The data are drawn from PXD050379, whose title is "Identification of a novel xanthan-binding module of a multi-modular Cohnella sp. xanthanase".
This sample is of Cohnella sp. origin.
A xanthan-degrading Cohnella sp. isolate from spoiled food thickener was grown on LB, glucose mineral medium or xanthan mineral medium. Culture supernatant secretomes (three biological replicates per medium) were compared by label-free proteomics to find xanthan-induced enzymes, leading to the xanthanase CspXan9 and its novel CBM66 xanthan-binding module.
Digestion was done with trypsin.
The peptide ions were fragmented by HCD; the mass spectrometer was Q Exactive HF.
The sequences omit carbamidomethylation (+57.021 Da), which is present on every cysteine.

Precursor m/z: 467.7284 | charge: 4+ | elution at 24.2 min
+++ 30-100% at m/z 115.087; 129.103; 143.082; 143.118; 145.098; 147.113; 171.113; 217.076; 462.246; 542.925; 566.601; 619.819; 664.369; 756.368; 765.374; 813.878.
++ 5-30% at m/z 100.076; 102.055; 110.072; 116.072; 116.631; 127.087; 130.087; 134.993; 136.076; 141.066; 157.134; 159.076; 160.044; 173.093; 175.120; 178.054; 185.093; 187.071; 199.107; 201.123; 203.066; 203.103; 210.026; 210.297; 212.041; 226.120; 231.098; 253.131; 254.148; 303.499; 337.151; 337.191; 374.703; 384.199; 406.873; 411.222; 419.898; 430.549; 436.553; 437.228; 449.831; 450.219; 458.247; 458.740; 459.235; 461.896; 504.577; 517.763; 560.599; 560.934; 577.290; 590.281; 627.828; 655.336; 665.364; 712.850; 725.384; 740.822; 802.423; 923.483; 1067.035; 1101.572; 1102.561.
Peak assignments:
- imm(E), 102.055
- imm(H), 110.072
- y1-18, 129.103
- y1-17, 130.087
- a2, 143.118
- y3^2+, 145.098
- y1, 147.113
- b2, 171.113
- y2-17, 201.123
- y6^2+, 337.191
- y12^3+, 437.228
- y14^3+, 504.577
- y15^3+, 542.925
- y16^3+, 566.601
- y17^3+, 590.281
- y11^2+, 619.819
- y12^2+, 655.336
- y13^2+, 712.850
- y14^2+, 756.368
- y7, 802.423
- y15^2+, 813.878
- y10, 1101.572
Proposed peptides:
1. VAADSDAHAVEENRNAAK (almost certain, 99%)
Modifications: none
Chemical formula: C75H122N26O30
Theoretical neutral mass: 1866.8820 Da
Intensity explained: 41%
Cleavages seen: 12 of 17
Protein match: Stage 0 sporulation family protein (KB449_31185, A0ABT6TRG8)
Protein positions: 66-83
Precursor neutral mass: 1866.884 Da
Stretches of unproven order: A9-E11, N13-N15